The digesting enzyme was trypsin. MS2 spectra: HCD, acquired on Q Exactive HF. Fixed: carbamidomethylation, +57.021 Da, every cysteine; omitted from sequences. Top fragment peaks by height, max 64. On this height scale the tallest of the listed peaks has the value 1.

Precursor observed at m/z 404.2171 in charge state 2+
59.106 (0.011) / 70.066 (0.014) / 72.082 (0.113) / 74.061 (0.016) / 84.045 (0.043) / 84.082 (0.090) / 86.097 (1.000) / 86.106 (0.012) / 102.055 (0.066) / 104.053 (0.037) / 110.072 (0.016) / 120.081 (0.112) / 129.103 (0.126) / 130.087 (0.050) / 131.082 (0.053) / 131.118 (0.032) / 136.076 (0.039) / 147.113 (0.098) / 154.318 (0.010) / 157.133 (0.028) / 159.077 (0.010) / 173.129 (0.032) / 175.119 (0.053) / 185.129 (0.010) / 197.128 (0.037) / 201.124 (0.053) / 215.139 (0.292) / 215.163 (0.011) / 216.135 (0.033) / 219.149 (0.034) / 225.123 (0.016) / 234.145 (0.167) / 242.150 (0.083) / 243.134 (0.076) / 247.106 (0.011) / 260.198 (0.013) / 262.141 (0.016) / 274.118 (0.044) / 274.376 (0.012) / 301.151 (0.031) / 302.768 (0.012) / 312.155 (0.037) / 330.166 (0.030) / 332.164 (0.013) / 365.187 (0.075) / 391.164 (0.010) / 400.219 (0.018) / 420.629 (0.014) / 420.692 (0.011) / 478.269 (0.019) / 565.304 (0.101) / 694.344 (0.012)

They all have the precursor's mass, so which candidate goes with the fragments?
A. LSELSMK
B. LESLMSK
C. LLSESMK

Selected: B, LESLMSK. Matched fragment ions of the b and y series: 6 for A, 8 for B and 3 for C.

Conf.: 0.99
Peak annotations: 147.113 y1 | 234.145 y2 | 365.187 y3 | 478.269 y4 | 565.304 y5 | 694.344 y6 | 243.134 b2 | 330.166 b3 | 129.103 y1-H2O | 130.087 y1-NH3 | 216.135 y2-H2O | 225.123 b2-H2O | 312.155 b3-H2O | 215.139 a2 | 173.129 internal SL-CO | 201.124 internal SL | 332.164 internal SLM | 84.045 immonium E-H2O | 84.082 immonium K-NH3 | 86.097 immonium L/I | 102.055 immonium E | 104.053 immonium M